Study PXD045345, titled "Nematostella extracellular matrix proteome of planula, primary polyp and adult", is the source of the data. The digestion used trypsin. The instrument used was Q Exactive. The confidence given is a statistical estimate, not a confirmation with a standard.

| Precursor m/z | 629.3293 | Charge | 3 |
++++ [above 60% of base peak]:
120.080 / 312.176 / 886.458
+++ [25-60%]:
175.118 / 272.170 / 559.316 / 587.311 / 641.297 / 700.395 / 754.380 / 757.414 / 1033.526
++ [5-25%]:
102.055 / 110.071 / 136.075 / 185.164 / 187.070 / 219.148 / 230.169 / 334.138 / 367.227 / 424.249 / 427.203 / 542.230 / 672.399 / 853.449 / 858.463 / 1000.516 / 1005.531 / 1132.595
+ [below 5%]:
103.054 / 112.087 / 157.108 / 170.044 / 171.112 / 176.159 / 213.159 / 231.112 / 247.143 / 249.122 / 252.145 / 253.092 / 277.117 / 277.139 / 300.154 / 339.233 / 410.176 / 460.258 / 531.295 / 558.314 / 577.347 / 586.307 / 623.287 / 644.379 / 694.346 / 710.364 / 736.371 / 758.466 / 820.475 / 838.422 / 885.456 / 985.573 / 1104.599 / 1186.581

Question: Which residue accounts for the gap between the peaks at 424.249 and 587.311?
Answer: They sit 163.062 apart, and that matches tyrosine (Y) (residue mass 163.063).

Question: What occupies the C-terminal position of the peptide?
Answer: Residue: arginine (R).

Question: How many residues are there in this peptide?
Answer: Peptide length = 14 residues.

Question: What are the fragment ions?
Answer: 175.118 y1+ +R | 312.176 y2+ +H | 427.203 y3+ +D | 542.230 y4+ +D | 641.297 y5+ +V | 754.380 y6+ +I | 853.449 y7+ +V | 1000.516 y8+ +F | 1186.581 y10+ +GE | 367.227 b1+ +(+229.16)-H | 424.249 b2+ +G | 587.311 b3+ +Y | 700.395 b4+ +I | 757.414 b5+ +G | 886.458 b6+ +E | 1033.526 b7+ +F | 1132.595 b8+ +V | 157.108 y1-H2O+ | 410.176 y3-NH3+ | 623.287 y5-H2O+ | 736.371 y6-H2O+ | 339.233 a1+ | 559.316 a3+ | 672.399 a4+ | 858.463 a6+ | 1005.531 a7+ | 1104.599 a8+ | 171.112 internal IG | 185.164 internal VI-CO | 187.070 internal GE | 213.159 internal VI | 219.148 internal FV-CO | 247.143 internal FV | 249.122 internal EF-CO | 253.092 internal DH | 277.117 internal EF | 300.154 internal IGE | 334.138 internal GEF | 102.055 E immonium | 110.071 H immonium | 112.087 R-NH3 immonium | 120.080 F immonium | 136.075 Y immonium | 230.169 cleaved tag

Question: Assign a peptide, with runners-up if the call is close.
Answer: (+229.16)-HGYIGEFVIVDDHR 99%

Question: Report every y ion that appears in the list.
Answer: y1, y2, y3, y4, y5, y6, y7, y8 and y10.